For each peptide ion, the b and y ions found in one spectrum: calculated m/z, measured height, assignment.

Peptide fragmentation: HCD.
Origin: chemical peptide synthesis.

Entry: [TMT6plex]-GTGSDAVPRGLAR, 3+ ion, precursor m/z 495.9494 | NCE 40
175.119 [0.34] "y1"
246.156 [0.02] "y2"
287.192 [0.04] "b1"
335.211 [0.16] "y6²⁺"
359.240 [0.01] "y3"
384.746 [0.03] "y7²⁺"
388.239 [0.05] "b2"
416.262 [0.15] "y4"
420.264 [0.73] "y8²⁺"
445.261 [0.07] "b3"
477.778 [0.02] "y9²⁺"
521.294 [0.01] "y10²⁺"
532.293 [0.09] "b4"
535.793 [0.02] "b9²⁺"
549.804 [0.03] "y11²⁺"
564.304 [0.03] "b10²⁺"
600.328 [0.04] "y12²⁺"
620.846 [0.04] "b11²⁺"
647.320 [1.00] "b5"
656.365 [0.06] "b12²⁺"
669.415 [0.05] "y6"
718.357 [0.36] "b6"
817.425 [0.07] "b7"
839.521 [0.01] "y8"
1127.601 [0.01] "b10"

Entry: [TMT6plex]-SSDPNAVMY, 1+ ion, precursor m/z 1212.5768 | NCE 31
317.202 [0.05] "b1"
404.234 [0.05] "b2"
519.261 [1.00] "b3"
616.314 [0.01] "b4"
694.323 [0.03] "y6"
730.357 [0.17] "b5"
801.394 [0.39] "b6"
900.462 [0.34] "b7"
1031.503 [0.16] "b8"

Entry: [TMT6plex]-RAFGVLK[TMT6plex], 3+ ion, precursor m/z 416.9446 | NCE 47
193.639 [0.51] "b1²⁺"
229.158 [0.07] "b2²⁺"
302.692 [0.06] "b3²⁺"
331.203 [0.34] "b4²⁺"
376.276 [1.00] "y1"
380.737 [0.08] "b5²⁺"
386.271 [0.18] "b1"
437.279 [0.02] "b6²⁺"
457.308 [0.03] "b2"
489.360 [0.49] "y2"
588.428 [0.01] "y3"
604.377 [0.06] "b3"
661.398 [0.20] "b4"
760.467 [0.06] "b5"
792.518 [0.01] "y5"
863.555 [0.02] "y6"
873.551 [0.01] "b6"

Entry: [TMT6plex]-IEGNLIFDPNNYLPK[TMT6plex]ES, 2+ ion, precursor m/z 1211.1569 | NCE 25
343.254 [0.09] "b1"
472.297 [0.18] "b2"
689.403 [0.91] "y4"
756.445 [0.18] "b5"
802.487 [0.09] "y5"
869.529 [0.18] "b6"
1016.598 [0.09] "b7"
1131.625 [1.00] "b8"
1158.636 [0.18] "b16²⁺"
1290.689 [0.64] "y9"

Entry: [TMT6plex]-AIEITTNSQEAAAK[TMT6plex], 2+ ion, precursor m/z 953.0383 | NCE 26
301.207 [0.49] "b1"
376.276 [0.88] "y1"
414.291 [0.61] "b2"
447.313 [0.61] "y2"
518.350 [0.53] "y3"
543.334 [1.00] "b3"
589.387 [0.50] "y4"
656.418 [0.91] "b4"
718.430 [0.24] "y5"
757.466 [0.47] "b5"
846.488 [0.16] "y6"
858.513 [0.16] "b6"
933.520 [0.36] "y7"
972.556 [0.18] "b7"
1047.563 [0.30] "y8"
1059.588 [0.14] "b8"
1148.611 [0.27] "y9"
1187.647 [0.08] "b9"
1249.659 [0.39] "y10"
1316.690 [0.12] "b10"
1362.743 [0.15] "y11"
1387.727 [0.11] "b11"
1458.764 [0.13] "b12"
1491.785 [0.10] "y12"

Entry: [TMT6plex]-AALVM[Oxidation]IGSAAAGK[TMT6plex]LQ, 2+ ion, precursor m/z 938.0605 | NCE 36
147.076 [0.02] "y1"
260.160 [0.01] "y2"
301.207 [0.40] "b1"
372.244 [0.78] "b2"
485.328 [1.00] "b3"
584.397 [0.66] "b4"
617.418 [0.08] "y3"
674.440 [0.22] "y4"
731.432 [0.16] "b5"
745.477 [0.18] "y5"
808.484 [0.08] "b13²⁺"
816.514 [0.15] "y6"
844.516 [0.05] "b6"
865.026 [0.04] "b14²⁺"
887.551 [0.11] "y7"
901.538 [0.02] "b7"
974.583 [0.08] "y8"
988.570 [0.02] "b8"
1031.605 [0.27] "y9"
1059.607 [0.01] "b9"
1130.644 [0.02] "b10"
1144.689 [0.12] "y10"
1201.681 [0.02] "b11"
1291.724 [0.02] "y11"
1390.793 [0.01] "y12"

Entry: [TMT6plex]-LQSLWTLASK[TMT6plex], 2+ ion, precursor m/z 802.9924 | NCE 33
343.254 [1.00] "b1"
376.276 [0.52] "y1"
463.308 [0.79] "y2"
471.313 [0.74] "b2"
534.345 [0.82] "y3"
558.345 [0.58] "b3"
647.429 [0.53] "y4"
671.429 [0.99] "b4"
748.477 [0.89] "y5"
857.508 [0.58] "b5"
934.556 [0.71] "y6"
958.556 [0.35] "b6"
1047.640 [0.20] "y7"
1071.640 [0.24] "b7"
1134.672 [0.34] "y8"
1142.677 [0.27] "b8"
1229.709 [0.11] "b9"
1262.731 [0.37] "y9"

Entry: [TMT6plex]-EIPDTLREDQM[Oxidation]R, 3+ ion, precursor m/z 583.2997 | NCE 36
175.119 [0.22] "y1"
359.213 [0.32] "b1"
450.213 [0.06] "y3"
472.297 [0.50] "b2"
527.808 [0.04] "b7²⁺"
532.761 [0.14] "y8²⁺"
569.350 [0.02] "b3"
592.330 [0.04] "b8²⁺"
649.843 [0.74] "b9²⁺"
684.377 [1.00] "b4"
694.282 [0.04] "y5"
713.872 [0.24] "b10²⁺"
785.424 [0.24] "b5"
787.390 [0.02] "b11²⁺"
898.508 [0.04] "b6"

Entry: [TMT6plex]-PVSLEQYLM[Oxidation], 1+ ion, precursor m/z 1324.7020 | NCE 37
166.053 [0.04] "y1"
279.137 [0.03] "y2"
327.223 [0.03] "b1"
426.291 [0.51] "b2"
513.323 [0.77] "b3"
626.407 [0.45] "b4"
755.450 [1.00] "b5"
883.509 [0.93] "b6"
1046.572 [0.41] "b7"
1159.656 [0.10] "b8"

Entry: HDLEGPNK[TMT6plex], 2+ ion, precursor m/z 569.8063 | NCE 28
253.093 [0.80] "b2"
366.177 [0.27] "b3"
376.276 [0.46] "y1"
382.172 [0.21] "b7²⁺"
490.319 [0.21] "y2"
495.220 [0.65] "b4"
552.241 [0.14] "b5"
587.371 [0.27] "y3"
644.393 [1.00] "y4"
773.435 [0.43] "y5"
886.520 [0.61] "y6"
1001.547 [0.21] "y7"

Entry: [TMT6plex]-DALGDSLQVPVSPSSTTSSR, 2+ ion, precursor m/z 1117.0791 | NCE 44
175.119 [0.23] "y1"
262.151 [0.06] "y2"
345.197 [1.00] "b1"
349.183 [0.08] "y3"
416.234 [0.59] "b2"
450.231 [0.07] "y4"
529.318 [0.27] "b3"
551.278 [0.05] "y5"
586.340 [0.16] "b4"
638.310 [0.06] "y6"
701.367 [0.80] "b5"
725.342 [0.02] "y7"
788.399 [0.42] "b6"
822.395 [0.11] "y8"
824.413 [0.01] "y16²⁺"
901.483 [0.15] "b7"
909.427 [0.06] "y9"
1008.496 [0.02] "y10"
1029.541 [0.19] "b8"
1105.548 [0.22] "y11"
1128.610 [0.03] "b9"
1204.617 [0.04] "y12"
1332.675 [0.02] "y13"
1532.792 [0.03] "y15"

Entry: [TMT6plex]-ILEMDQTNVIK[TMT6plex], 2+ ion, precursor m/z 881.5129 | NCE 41
343.254 [1.00] "b1"
376.276 [0.85] "y1"
456.338 [0.51] "b2"
489.360 [0.44] "y2"
585.381 [0.66] "b3"
588.428 [0.15] "y3"
702.471 [0.11] "y4"
716.421 [0.18] "b4"
803.519 [0.08] "y5"
831.448 [0.54] "b5"
931.577 [0.09] "y6"
959.507 [0.14] "b6"
1046.604 [0.04] "y7"
1060.555 [0.08] "b7"
1174.598 [0.15] "b8"
1177.645 [0.03] "y8"
1273.666 [0.05] "b9"
1306.687 [0.01] "y9"
1386.750 [0.01] "b10"
1419.771 [0.02] "y10"

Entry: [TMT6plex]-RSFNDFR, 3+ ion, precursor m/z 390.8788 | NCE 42
175.119 [0.42] "y1"
237.155 [0.06] "b2²⁺"
310.690 [0.03] "b3²⁺"
322.187 [1.00] "y2"
367.711 [0.12] "b4²⁺"
386.271 [0.02] "b1"
425.224 [0.16] "b5²⁺"
437.214 [0.05] "y3"
551.257 [0.03] "y4"
734.415 [0.01] "b4"
785.358 [0.02] "y6"

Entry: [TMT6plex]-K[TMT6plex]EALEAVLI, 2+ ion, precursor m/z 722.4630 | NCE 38
245.186 [0.06] "y2"
450.800 [0.08] "b4²⁺"
515.321 [0.65] "b5²⁺"
550.839 [1.00] "b6²⁺"
600.374 [0.38] "b7²⁺"
656.916 [0.05] "b8²⁺"
657.418 [0.05] "y6"
716.471 [0.01] "b2"
787.508 [0.02] "b3"
900.592 [0.02] "b4"
1029.635 [0.05] "b5"
1100.672 [0.07] "b6"
1199.740 [0.03] "b7"